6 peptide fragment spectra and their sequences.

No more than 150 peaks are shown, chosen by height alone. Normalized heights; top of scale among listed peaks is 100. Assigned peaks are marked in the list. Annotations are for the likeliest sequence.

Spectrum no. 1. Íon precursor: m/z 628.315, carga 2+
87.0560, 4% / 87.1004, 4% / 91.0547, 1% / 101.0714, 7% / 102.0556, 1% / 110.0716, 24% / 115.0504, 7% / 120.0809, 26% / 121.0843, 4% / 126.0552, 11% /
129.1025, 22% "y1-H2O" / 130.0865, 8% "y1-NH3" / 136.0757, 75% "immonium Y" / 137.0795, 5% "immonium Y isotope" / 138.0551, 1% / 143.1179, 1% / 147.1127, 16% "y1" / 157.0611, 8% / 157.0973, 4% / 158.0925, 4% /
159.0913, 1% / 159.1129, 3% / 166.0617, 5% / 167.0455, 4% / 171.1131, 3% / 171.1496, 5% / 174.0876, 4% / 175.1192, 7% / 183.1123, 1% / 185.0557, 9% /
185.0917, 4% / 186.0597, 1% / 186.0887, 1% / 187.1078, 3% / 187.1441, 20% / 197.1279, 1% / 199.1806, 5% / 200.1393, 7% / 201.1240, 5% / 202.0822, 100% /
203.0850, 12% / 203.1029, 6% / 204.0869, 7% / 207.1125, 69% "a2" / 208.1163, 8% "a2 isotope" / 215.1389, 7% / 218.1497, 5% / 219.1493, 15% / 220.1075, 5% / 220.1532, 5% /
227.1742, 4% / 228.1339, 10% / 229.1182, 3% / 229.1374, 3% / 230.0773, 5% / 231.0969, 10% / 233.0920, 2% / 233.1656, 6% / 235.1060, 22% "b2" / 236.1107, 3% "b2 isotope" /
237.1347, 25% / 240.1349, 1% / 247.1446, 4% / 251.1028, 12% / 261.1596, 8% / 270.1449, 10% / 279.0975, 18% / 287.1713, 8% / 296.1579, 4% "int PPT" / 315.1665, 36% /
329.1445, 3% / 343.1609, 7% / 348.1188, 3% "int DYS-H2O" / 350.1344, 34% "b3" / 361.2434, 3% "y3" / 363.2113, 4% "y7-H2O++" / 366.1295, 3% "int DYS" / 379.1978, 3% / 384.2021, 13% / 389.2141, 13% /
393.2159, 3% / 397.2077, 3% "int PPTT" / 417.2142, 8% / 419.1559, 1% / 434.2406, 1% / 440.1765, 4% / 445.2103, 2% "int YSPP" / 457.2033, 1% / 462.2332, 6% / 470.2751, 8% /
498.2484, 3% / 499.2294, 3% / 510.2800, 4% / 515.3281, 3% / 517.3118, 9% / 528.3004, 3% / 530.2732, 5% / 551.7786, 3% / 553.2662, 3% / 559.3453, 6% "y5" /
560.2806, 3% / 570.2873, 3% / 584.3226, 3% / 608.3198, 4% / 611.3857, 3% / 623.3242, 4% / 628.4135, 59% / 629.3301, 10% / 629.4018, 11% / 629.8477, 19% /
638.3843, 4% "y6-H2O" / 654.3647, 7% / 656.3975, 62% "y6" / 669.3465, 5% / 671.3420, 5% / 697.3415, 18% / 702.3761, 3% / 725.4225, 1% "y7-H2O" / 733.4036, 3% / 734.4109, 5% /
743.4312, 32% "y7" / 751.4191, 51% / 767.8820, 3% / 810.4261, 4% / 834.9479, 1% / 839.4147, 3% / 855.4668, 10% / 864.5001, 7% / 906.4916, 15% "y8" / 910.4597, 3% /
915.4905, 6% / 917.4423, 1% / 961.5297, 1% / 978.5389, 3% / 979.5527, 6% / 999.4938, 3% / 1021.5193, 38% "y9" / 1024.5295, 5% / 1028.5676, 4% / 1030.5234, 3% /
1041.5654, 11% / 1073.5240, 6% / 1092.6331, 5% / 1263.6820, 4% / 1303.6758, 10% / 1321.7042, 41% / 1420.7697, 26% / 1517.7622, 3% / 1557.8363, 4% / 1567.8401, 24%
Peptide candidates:
1. AYDYSPPTTIK (confidence 99%)

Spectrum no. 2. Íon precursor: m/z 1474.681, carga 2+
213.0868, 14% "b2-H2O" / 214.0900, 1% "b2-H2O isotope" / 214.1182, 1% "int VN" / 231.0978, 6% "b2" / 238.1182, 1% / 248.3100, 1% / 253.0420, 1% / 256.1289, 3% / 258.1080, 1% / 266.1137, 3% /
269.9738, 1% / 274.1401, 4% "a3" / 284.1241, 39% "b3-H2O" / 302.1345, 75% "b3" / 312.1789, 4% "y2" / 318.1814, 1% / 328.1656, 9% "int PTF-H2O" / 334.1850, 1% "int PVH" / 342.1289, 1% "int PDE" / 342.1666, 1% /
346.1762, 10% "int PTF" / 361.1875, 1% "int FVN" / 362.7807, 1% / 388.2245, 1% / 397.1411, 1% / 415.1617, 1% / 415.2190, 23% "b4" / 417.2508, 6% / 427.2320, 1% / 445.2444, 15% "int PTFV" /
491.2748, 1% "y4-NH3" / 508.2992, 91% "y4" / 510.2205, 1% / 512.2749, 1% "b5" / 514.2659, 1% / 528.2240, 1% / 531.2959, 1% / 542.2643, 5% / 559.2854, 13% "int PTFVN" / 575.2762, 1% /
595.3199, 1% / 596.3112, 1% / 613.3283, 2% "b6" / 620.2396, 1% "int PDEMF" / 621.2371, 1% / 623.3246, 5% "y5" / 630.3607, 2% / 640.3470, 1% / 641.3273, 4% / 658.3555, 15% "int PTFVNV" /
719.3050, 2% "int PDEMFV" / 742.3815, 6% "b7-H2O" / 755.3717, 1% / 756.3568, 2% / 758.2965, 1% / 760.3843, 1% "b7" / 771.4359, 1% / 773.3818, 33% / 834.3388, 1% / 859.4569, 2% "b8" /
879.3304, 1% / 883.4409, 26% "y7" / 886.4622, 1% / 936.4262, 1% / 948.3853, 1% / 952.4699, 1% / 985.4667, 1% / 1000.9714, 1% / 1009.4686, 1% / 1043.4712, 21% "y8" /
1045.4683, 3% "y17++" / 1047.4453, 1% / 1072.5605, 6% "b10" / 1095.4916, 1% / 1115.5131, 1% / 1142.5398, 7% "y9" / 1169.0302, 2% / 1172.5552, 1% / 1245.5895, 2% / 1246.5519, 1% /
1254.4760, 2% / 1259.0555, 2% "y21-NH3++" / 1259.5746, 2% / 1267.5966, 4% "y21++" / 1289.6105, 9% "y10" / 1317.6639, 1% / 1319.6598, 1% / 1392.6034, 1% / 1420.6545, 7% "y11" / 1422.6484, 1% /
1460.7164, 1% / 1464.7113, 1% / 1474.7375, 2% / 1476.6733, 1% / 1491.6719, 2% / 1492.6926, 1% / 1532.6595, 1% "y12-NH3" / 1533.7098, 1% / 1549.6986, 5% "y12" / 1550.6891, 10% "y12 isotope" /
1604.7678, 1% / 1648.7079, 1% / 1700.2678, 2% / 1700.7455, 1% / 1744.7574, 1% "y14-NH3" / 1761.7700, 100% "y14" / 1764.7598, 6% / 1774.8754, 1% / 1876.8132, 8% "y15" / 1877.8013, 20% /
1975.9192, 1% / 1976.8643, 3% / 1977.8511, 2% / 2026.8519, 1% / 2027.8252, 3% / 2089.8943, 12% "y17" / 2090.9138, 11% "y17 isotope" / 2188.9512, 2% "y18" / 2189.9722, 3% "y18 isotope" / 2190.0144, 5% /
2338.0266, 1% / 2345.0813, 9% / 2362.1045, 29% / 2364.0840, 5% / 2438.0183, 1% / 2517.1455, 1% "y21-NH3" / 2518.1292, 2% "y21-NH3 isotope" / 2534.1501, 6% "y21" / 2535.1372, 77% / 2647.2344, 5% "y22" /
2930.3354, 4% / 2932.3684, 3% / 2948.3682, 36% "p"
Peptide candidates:
1. [+42.0106]-STAIPTFVNVDPDEMFVC[+57.0215]PYDPVHR (confidence 99%)

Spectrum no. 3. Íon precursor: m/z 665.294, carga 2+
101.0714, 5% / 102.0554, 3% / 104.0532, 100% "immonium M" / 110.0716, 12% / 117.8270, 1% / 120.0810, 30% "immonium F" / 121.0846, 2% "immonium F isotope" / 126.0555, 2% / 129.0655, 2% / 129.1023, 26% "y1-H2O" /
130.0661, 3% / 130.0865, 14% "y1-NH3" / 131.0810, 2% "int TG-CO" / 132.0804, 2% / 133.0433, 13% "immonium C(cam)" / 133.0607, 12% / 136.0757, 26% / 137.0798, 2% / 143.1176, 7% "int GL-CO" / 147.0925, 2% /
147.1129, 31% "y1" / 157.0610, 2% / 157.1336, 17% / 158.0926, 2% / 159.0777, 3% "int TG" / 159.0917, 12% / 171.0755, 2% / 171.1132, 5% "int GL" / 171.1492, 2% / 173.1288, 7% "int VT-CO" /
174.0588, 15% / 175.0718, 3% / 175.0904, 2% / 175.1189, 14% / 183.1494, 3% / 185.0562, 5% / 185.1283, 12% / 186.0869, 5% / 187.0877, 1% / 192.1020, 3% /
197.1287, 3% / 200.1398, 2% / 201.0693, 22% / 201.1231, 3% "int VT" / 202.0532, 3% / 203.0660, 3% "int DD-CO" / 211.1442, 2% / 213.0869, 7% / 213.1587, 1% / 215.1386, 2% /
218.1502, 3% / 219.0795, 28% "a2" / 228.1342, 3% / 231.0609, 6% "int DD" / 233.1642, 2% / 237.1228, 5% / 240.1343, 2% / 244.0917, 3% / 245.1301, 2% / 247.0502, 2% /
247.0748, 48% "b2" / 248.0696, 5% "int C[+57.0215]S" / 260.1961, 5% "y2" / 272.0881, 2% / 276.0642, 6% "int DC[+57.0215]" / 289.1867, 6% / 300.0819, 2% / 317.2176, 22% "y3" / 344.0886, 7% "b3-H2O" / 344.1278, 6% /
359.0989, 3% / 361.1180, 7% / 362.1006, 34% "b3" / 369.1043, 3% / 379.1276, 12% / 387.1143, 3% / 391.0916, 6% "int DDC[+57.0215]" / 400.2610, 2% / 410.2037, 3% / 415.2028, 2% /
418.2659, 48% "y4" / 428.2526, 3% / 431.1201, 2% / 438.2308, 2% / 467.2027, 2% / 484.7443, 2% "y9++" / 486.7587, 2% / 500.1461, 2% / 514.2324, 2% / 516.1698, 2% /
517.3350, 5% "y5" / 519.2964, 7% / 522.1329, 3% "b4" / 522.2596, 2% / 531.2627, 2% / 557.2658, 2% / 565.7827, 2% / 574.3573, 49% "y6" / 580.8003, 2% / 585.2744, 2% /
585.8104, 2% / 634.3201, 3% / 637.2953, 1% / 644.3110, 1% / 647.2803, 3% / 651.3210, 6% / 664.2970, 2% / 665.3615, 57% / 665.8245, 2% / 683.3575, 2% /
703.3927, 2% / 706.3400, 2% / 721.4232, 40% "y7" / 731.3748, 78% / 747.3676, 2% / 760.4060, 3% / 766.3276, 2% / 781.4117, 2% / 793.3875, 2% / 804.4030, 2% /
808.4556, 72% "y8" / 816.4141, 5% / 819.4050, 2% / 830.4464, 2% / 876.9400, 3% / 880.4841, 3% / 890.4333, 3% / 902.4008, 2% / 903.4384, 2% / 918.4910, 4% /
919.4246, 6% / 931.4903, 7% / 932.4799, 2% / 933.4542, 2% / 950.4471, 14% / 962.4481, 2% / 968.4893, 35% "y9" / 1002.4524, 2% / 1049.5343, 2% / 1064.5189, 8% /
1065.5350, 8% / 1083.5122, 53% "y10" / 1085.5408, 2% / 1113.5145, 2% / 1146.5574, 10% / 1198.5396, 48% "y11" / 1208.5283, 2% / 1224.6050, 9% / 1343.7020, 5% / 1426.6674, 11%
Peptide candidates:
1. MDDC[+57.0215]SFGVTGLK (confidence 99%)

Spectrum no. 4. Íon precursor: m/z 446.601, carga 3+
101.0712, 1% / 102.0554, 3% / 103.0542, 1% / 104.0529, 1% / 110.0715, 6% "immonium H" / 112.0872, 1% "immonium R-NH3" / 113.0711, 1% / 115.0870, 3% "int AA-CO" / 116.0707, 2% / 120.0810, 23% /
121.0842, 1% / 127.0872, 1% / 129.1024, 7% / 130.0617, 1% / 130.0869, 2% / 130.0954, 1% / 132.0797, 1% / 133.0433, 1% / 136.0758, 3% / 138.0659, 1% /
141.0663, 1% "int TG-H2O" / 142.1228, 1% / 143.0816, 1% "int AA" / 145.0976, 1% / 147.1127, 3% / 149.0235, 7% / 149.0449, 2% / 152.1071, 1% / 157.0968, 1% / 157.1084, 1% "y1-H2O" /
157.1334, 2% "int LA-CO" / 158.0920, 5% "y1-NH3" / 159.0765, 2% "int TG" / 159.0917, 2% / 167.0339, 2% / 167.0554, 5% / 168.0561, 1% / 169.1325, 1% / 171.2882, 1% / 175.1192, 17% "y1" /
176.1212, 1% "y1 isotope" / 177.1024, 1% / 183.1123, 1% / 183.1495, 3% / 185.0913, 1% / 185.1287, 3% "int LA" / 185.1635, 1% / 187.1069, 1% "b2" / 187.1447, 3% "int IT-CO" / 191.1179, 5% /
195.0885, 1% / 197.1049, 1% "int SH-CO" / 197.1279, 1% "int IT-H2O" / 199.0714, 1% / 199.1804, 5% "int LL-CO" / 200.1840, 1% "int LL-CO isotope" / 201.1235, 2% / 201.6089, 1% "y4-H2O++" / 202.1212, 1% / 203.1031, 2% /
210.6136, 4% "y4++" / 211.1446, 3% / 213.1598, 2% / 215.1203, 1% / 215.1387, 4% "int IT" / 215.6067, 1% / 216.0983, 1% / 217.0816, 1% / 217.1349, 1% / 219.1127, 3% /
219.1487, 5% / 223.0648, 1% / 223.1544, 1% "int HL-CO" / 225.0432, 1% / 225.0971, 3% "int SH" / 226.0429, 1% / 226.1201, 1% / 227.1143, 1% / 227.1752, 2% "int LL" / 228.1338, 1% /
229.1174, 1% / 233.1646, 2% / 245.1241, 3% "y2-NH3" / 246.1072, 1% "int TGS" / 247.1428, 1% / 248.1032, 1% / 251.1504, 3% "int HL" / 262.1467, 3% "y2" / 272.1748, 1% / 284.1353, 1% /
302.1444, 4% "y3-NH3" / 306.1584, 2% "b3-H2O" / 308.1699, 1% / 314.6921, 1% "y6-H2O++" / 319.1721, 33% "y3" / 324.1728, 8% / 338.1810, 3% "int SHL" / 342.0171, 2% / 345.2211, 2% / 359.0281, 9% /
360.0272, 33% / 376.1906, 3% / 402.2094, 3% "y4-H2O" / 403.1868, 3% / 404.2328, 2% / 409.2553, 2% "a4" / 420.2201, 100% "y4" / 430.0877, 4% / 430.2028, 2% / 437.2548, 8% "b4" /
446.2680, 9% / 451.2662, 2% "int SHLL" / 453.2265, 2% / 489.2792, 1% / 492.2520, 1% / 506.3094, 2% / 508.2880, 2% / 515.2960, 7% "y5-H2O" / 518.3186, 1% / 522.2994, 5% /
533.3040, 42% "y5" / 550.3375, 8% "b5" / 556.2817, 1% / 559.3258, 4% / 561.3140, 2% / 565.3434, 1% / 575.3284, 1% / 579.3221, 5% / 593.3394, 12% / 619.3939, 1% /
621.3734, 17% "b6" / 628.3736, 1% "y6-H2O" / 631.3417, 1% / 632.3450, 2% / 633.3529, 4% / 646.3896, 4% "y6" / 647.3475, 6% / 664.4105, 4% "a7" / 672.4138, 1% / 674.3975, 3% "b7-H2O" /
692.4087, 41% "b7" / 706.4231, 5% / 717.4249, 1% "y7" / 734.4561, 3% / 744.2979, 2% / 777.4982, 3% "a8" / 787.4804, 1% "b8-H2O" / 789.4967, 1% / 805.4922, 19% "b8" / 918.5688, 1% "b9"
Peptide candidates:
1. VSHLLAALITGSR (confidence 99%)

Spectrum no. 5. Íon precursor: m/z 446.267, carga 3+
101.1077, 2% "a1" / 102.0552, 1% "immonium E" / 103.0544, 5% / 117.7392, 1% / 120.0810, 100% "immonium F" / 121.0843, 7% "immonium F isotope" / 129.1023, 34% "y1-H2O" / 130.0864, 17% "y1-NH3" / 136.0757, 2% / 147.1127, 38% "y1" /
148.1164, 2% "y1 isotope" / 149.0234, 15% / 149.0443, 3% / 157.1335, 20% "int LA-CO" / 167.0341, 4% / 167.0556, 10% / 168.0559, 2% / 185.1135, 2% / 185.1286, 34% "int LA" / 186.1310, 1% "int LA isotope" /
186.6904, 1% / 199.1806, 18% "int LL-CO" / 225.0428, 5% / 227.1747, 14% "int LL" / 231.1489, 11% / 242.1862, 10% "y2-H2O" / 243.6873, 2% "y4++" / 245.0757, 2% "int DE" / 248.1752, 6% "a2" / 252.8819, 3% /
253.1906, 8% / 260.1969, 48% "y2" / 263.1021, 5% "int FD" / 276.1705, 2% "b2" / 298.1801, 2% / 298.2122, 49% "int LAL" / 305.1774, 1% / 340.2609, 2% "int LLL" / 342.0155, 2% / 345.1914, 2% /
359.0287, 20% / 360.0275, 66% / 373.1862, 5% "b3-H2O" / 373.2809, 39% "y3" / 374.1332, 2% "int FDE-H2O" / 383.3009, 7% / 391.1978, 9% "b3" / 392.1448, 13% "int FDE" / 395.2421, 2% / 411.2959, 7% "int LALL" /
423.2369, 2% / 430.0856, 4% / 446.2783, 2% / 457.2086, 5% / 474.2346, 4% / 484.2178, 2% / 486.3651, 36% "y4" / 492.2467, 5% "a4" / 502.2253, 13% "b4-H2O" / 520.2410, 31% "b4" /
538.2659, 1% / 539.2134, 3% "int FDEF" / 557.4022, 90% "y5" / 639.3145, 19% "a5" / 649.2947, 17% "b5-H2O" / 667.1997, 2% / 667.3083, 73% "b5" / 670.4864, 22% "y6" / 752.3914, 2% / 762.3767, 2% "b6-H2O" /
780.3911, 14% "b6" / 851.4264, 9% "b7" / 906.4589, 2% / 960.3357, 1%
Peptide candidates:
1. KFDEFLALLLK (confidence 99%)

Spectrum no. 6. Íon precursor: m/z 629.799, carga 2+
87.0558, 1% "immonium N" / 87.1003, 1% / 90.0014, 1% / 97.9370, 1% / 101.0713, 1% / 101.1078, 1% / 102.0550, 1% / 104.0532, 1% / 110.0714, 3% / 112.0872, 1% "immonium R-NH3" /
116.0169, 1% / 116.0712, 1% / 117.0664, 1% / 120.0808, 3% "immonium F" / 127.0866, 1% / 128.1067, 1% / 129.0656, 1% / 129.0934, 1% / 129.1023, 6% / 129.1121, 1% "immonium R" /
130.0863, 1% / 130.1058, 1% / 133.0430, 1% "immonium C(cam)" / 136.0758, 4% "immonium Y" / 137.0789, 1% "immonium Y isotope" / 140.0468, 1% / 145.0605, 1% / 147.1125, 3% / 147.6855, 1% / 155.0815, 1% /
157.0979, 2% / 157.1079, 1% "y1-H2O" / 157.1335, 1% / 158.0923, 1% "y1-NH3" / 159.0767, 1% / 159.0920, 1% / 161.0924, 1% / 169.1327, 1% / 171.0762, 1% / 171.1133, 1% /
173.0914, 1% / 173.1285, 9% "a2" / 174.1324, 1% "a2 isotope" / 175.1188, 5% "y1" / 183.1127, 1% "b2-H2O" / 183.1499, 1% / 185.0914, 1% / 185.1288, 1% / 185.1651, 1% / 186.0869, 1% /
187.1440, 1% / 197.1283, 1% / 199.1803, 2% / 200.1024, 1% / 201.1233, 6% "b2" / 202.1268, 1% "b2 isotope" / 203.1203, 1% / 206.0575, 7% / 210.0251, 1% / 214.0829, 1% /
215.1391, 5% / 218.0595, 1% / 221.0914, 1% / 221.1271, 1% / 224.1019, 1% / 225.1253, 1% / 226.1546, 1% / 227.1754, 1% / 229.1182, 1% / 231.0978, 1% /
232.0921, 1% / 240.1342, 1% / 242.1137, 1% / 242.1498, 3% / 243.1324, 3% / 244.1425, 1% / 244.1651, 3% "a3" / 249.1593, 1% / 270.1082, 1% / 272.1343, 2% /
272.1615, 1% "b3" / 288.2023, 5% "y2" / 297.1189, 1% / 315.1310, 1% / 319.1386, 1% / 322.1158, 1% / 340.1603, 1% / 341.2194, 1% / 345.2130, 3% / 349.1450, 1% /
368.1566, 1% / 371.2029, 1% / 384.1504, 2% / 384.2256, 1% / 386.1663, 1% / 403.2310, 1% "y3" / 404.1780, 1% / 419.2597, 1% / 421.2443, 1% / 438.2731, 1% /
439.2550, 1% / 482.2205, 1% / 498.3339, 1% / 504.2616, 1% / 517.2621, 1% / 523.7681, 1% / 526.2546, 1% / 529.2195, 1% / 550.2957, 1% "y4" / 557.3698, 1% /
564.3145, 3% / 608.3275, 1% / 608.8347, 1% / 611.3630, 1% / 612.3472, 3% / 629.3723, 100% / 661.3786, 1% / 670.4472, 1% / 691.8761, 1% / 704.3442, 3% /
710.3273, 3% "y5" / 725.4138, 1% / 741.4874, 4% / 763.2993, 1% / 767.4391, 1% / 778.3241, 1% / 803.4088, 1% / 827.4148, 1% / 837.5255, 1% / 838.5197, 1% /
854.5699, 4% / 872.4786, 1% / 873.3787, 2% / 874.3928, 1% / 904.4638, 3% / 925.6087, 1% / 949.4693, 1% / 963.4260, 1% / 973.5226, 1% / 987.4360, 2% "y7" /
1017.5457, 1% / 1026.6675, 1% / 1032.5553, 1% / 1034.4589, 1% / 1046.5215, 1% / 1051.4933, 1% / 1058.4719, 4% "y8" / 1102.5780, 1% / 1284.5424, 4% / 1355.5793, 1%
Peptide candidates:
1. SLANYC[+57.0215]FDLR (confidence 99%)

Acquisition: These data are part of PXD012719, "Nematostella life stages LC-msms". organism=Nematostella vectensis. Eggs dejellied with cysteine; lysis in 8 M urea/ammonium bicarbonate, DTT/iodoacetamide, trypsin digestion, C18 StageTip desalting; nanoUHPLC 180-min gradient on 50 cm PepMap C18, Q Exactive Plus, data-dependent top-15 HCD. Protease used: trypsin. The peak lists were processed by MaxQuant, which moves fragments of known charge to their 1+ m/z.